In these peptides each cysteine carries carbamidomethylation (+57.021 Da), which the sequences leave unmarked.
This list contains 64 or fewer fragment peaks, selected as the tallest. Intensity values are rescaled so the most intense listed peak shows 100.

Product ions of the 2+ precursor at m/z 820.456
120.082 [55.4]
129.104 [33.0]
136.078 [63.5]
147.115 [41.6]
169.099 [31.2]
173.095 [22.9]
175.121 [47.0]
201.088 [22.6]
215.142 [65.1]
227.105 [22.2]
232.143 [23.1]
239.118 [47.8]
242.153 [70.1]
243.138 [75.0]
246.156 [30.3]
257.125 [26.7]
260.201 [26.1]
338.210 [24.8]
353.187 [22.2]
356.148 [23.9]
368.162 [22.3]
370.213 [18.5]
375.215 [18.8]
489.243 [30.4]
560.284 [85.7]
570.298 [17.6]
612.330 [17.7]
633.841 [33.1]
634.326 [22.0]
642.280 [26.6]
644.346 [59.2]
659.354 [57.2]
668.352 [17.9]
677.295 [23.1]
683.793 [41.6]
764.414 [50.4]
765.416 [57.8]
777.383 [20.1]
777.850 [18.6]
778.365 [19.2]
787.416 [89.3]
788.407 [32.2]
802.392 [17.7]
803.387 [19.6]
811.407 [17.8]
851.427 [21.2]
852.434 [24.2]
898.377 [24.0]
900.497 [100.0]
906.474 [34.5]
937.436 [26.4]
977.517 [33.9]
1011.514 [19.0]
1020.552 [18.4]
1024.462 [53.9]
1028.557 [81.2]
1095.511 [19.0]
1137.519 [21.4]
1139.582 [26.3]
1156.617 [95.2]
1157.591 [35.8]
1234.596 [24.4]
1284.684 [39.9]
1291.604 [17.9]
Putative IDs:
- EILQQQLQVANEAR: high, 99%
Modifications: none
Cleavages seen: 11 of 13
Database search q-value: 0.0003
Precursor neutral mass: 1638.897 Da
Fragment matches: y1 +R = 175.121 | y2 +A = 246.156 | y4 +NE = 489.243 | y5 +A = 560.284 | y6 +V = 659.354 | y7 +Q = 787.416 | y8 +L = 900.497 | y9 +Q = 1028.557 | y10 +Q = 1156.617 | y11 +Q = 1284.684 | b2 +EI = 243.138 | b5 +LQQ = 612.330 | y9-NH3 = 1011.514 | y10-NH3 = 1139.582 | y10-NH3²⁺ = 570.298 | y11-H2O²⁺ = 633.841 | y11-NH3²⁺ = 634.326 | b3-H2O = 338.210 | a2 = 215.142 | EA-CO internal = 173.095 | EA internal = 201.088 | LQ internal = 242.153 | QQ internal = 257.125 | LQQ internal = 370.213

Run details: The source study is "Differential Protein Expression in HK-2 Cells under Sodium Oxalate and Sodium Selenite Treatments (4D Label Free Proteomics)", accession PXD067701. Species sampled: Homo sapiens. Recorded for this sample: strain: HK-2; material: cells. The peptides result from digestion with trypsin. Fragmentation by HCD; spectra measured on Q Exactive.